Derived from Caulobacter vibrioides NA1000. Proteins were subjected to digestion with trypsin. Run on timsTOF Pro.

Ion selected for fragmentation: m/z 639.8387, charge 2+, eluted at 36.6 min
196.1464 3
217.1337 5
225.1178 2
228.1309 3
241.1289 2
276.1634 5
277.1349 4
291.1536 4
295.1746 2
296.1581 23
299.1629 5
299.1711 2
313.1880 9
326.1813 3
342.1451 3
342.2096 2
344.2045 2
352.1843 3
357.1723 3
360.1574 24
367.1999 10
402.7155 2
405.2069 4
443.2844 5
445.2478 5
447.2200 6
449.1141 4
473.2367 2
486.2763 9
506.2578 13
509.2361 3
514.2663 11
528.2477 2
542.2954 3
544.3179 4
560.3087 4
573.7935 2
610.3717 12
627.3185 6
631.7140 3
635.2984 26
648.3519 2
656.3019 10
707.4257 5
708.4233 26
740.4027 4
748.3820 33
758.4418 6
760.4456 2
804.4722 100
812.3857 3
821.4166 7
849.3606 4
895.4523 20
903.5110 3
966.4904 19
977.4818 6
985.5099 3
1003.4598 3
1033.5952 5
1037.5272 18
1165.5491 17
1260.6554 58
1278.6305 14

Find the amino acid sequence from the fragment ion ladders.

Precursor record: m/z 639.8387 | charge 2+ | neutral mass 1277.663 Da.

y fragments, read from the C-terminus, starting with one water and one proton (19.018):
y2 276.1634: +257.1456 = a gap that may be E + K, or R + T (this step gives no order)
y3 405.2069: +129.0435 = E
y4 506.2578: +101.0509 = T
y5 635.2984: +129.0406 = E
y6 748.3820: +113.0836 = L/I
y7 895.4523: +147.0703 = F
y8 966.4904: +71.0381 = A
y9 1037.5272: +71.0368 = A
What remains between the final y ion and the whole peptide (MH+)? 241.14 = a gap that may be L/I + Q (this step gives no order)

Partial sequence: <241.14>AAFLETE<257.1456>. L = Leu or Ile.

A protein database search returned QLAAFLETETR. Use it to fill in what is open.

QL weighs 241.143, for the gap of 241.14.
TR weighs 257.149, for the gap of 257.1456.
Total: 1277.662 Da calculated, 1277.663 Da from the precursor.

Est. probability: 99%
Peak identities: 276.1634: y2+, 405.2069: y3+, 506.2578: y4+, 635.2984: y5+, 748.3820: y6+, 895.4523: y7+, 966.4904: y8+, 1037.5272: y9+, 313.1880: b3+, 295.1746: b3-H2O+, 296.1581: b3-NH3+, 367.1999: b4-NH3+, 514.2663: b5-NH3+, 985.5099: b9-H2O+